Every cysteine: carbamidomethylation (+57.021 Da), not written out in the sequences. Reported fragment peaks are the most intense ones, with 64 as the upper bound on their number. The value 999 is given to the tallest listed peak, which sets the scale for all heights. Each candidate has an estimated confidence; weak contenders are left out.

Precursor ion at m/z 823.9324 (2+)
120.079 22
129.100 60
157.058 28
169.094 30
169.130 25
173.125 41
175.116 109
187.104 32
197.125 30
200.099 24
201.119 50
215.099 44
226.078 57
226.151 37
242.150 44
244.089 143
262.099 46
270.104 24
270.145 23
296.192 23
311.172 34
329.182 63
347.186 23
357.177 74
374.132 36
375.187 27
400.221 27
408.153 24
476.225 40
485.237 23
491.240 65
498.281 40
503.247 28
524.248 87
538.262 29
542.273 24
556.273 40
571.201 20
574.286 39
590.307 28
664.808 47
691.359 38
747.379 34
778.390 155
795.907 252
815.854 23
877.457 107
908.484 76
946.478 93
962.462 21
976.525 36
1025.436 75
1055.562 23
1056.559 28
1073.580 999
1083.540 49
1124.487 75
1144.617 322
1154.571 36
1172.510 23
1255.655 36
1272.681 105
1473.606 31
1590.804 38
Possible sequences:
1. SSSLQAPVVSTVGMQR, probability 0.99
Elemental formula: C68H119N21O24S
Theoretical neutral mass: 1645.8458 Da
Intensity explained: 57%
Bonds covered: 10 of 15
Precursor neutral mass: 1645.850 Da
Order not shown by the fragments: S1-L4, G13-Q15
Annotated peaks: {"b2-H2O": 157.058, "y1": 175.116, "internal LQ": 242.150, "internal SLQ-H2O": 311.172, "internal SLQ": 329.182, "b4-H2O": 357.177, "b4": 375.187, "internal SLQA": 400.221, "b5-H2O": 485.237, "y4": 491.240, "b5": 503.247, "b6-H2O": 556.273, "b6": 574.286, "y5": 590.307, "y6": 691.359, "y7": 778.390, "y8": 877.457, "y9": 976.525, "y10-H2O": 1055.562, "y10-NH3": 1056.559, "y10": 1073.580, "y11": 1144.617, "y12-NH3": 1255.655, "y12": 1272.681}

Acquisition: The biological material was derived from Homo sapiens. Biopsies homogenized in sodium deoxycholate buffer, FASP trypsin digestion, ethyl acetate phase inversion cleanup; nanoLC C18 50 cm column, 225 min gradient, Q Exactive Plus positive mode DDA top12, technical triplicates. Sample details: material: colon mucosa biopsy (sigmoid); clinical group: ulcerative colitis (non-inflamed tissue); method: nanoLC C18, Q Exactive Plus, positive DDA, label-free. Tandem mass spectra were obtained by HCD.